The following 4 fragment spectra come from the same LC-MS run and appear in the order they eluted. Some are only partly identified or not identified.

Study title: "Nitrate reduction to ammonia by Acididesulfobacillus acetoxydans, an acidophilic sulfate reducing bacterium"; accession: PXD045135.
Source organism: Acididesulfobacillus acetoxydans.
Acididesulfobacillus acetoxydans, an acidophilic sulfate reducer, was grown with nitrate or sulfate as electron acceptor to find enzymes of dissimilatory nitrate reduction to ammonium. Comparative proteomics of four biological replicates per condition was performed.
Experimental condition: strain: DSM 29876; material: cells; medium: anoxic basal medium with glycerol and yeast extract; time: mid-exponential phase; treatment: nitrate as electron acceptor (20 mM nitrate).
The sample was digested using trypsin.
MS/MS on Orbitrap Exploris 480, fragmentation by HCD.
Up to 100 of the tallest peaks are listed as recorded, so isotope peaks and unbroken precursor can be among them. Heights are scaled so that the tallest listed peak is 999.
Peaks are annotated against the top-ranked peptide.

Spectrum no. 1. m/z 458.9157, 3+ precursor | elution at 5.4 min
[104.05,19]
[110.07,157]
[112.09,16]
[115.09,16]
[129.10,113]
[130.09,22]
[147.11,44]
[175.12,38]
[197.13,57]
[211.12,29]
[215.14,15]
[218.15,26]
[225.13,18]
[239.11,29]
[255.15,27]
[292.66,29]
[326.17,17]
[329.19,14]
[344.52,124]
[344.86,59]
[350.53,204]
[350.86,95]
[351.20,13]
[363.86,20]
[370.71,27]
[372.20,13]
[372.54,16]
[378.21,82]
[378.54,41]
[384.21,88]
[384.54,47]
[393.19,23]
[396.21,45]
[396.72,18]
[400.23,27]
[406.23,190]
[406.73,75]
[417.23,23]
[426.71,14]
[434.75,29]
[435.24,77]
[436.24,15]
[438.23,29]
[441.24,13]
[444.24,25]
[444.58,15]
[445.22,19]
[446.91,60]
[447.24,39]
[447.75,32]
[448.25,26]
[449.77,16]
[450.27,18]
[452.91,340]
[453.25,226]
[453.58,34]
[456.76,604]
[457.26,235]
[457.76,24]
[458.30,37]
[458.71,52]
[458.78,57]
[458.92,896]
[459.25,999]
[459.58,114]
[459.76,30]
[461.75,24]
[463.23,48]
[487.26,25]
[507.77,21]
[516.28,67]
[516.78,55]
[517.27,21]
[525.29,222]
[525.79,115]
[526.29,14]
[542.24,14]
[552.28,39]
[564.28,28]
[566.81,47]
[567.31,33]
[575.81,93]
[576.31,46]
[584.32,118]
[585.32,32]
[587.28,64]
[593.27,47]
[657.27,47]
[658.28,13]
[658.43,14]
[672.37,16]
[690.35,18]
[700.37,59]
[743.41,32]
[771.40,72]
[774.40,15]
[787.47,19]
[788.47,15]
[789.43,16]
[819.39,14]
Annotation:
110.07 imm H
112.09 imm R-NH3
175.12 y1
197.13 a2
211.12 int. TH-CO
215.14 int. LT
225.13 b2
239.11 int. TH
255.15 y2-NH3
292.66 y6++
326.17 b3
329.19 int. TAR
350.53 y10+++
350.86 y10+++ isotope
351.20 y10+++ 2nd isotope
370.71 y7++
384.21 y11+++
384.54 y11+++ isotope
396.21 b7++
396.72 b7++ isotope
400.23 y4
406.23 y8++
406.73 y8++ isotope
435.24 a4
445.22 b4-H2O
447.75 y9-H2O++
452.91 p-H2O+++
453.25 int. LTHT
456.76 y9++
457.26 y9++ isotope
457.76 y9++ 2nd isotope
458.92 p+++
459.25 p+++ isotope
459.58 p+++ 2nd isotope
463.23 b4
487.26 y5
516.28 y10-H2O++
516.78 y10-NH3++
517.27 y10-NH3++ isotope
525.29 y10++
525.79 y10++ isotope
526.29 y10++ 2nd isotope
552.28 b11++
564.28 b5
566.81 y11-H2O++
567.31 y11-H2O++ isotope
575.81 y11++
576.31 y11++ isotope
584.32 y6
585.32 y6 isotope
774.40 b7-NH3
Assignment: (-18.01)-ELTHTARPSGAPR (confidence 0.70); else something unlisted (confidence 0.30)

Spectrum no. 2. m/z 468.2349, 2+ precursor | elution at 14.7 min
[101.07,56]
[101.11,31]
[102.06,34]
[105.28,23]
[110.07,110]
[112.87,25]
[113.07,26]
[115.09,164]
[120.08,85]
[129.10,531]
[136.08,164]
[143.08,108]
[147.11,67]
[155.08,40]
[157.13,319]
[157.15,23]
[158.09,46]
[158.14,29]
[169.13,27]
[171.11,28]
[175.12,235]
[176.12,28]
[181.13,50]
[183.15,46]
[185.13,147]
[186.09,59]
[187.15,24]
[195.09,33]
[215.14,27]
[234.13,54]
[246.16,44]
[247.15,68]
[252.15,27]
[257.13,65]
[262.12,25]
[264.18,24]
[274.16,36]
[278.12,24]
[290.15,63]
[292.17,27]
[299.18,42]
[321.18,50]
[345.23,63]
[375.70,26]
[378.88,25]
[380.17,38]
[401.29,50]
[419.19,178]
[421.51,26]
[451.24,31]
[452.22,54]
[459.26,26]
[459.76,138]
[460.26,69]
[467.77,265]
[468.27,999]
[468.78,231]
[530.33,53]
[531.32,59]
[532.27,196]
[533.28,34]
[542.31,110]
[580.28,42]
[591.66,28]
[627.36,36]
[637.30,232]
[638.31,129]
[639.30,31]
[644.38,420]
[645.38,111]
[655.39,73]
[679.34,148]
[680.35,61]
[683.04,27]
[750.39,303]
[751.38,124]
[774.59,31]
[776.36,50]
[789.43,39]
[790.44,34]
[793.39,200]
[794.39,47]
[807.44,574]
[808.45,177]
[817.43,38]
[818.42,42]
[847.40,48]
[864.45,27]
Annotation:
102.06 imm E
115.09 a2
120.08 imm F
143.08 b2
158.09 y1-NH3
175.12 y1
176.12 y1 isotope
257.13 b3
290.15 y2
419.19 y3
532.27 y4
679.34 y5
776.36 y6-NH3
793.39 y6
794.39 y6 isotope
847.40 y7-NH3
Assignment: AANFIEDR (confidence 0.99)
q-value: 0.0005
Species: Acididesulfobacillus acetoxydans

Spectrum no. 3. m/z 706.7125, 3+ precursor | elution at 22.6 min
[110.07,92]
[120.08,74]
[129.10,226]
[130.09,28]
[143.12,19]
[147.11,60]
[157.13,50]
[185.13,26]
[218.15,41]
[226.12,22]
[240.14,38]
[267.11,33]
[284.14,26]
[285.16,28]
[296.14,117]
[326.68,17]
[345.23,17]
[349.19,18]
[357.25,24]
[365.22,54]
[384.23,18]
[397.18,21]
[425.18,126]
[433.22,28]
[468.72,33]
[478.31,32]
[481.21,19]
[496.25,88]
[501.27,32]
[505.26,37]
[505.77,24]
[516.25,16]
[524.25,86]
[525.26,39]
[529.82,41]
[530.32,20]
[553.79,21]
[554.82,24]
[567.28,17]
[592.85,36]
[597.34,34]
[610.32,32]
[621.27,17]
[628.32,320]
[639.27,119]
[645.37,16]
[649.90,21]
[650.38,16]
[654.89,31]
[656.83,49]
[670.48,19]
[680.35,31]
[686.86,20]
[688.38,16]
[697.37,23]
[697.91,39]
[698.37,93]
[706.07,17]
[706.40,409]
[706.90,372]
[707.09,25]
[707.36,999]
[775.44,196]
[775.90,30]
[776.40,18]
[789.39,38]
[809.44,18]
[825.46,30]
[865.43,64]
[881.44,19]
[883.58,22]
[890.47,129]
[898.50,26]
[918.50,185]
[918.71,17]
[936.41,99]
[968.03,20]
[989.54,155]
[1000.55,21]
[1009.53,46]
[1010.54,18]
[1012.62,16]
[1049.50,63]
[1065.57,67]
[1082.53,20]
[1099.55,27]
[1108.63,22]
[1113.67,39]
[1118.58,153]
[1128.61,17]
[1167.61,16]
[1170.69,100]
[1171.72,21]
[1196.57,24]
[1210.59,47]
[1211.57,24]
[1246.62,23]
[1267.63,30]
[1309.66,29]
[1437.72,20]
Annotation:
110.07 imm H
120.08 imm F
129.10 y1-H2O
130.09 y1-NH3
147.11 y1
284.14 b5++
496.25 b9-H2O++
501.27 y4
505.26 b9++
505.77 b9++ isotope
553.79 b10++
554.82 y9++
567.28 b5
680.35 b6
775.44 b7-H2O
898.50 y7
1009.53 b9
1108.63 y9
Assignment: RSEHGIITDPIFLHPEQK via the M+1 peak (confidence 0.50); else something unlisted (confidence 0.50)

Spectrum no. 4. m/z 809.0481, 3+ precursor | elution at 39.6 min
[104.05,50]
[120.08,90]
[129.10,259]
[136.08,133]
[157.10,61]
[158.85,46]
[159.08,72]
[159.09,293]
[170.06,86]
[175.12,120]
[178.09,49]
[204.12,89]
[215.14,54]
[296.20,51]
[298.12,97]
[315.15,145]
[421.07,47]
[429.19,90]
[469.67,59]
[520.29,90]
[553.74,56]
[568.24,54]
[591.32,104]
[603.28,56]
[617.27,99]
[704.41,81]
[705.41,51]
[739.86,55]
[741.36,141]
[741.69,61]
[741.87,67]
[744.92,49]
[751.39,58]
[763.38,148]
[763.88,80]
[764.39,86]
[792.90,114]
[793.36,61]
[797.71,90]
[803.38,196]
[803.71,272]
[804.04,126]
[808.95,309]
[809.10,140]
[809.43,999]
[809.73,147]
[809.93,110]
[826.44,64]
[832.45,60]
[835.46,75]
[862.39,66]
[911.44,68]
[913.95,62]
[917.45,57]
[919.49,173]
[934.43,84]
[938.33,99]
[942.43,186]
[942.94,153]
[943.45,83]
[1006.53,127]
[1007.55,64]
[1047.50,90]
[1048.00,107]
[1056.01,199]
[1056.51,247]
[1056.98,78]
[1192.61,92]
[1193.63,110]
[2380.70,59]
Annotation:
120.08 imm F
159.09 imm W
175.12 y1
298.12 b2-NH3
315.15 b2
429.19 b3
520.29 y4
591.32 y5
704.41 y6
705.41 y6 isotope
792.90 y14-H2O++
803.38 p-NH3+++
832.45 y7
919.49 y8
938.33 b8
942.43 y17++
942.94 y17++ isotope
943.45 y17++ 2nd isotope
1006.53 y9
1047.50 y19-NH3++
1048.00 y19-NH3++ isotope
1056.01 y19++
1056.51 y19++ isotope
1192.61 y10
Assignment: WQNIGADDPVVWSSQIAPFTR, carrying a calcium ion in place of two protons (+37.947 Da) at an undetermined site (confidence 0.90)
Species: Acididesulfobacillus acetoxydans